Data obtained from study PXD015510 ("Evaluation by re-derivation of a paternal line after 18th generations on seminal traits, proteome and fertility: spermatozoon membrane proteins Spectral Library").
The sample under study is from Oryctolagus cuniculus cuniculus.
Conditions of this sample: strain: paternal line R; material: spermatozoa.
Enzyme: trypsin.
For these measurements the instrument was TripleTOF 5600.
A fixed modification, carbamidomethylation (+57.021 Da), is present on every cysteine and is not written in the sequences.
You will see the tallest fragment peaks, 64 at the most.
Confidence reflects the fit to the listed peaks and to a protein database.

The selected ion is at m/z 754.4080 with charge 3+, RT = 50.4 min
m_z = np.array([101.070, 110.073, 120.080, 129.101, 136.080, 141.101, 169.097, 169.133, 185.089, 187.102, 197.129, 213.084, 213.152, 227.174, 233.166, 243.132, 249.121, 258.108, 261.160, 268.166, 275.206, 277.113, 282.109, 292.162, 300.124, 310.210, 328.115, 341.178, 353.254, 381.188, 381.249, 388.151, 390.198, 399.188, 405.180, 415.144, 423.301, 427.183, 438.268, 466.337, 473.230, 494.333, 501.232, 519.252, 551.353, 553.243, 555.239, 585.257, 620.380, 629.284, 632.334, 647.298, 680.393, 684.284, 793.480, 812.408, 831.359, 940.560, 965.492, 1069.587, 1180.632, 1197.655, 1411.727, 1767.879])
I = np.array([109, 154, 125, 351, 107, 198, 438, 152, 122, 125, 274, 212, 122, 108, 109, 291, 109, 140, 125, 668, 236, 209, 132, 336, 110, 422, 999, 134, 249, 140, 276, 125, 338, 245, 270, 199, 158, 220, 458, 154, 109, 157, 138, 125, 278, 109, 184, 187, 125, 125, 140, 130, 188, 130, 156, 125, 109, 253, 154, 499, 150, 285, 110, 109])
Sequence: APVILGSPDDVQEFLEIYKK
Match confidence: 99%
Bond coverage: 15 of 19
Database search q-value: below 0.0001
Organism: Oryctolagus cuniculus
Neutral mass: 2260.202 Da
Residues whose order the peaks leave open: A1-P2, P8-D9, E16-I17
Peak annotations:
y2 275.206
y3 438.268
y5 680.393
y6 793.480
y7 940.560
y8 1069.587
y9 1197.655
y11 1411.727
y13(2+) 812.408
y15 1767.879
b2 169.097
b3 268.166
b4 381.249
b5 494.333
b6 551.353
b10 965.492
y1-H2O 129.101
y9-NH3 1180.632
b7-H2O 620.380
a2 141.101
a4 353.254
a5 466.337
internal-PVI 310.210
internal-PDD 328.115
internal-EFL 390.198
internal-SPDD 415.144
internal-PDDV 427.183
internal-PDDVQ 555.239
internal-PDDVQE 684.284
immonium Q 101.070
immonium F 120.080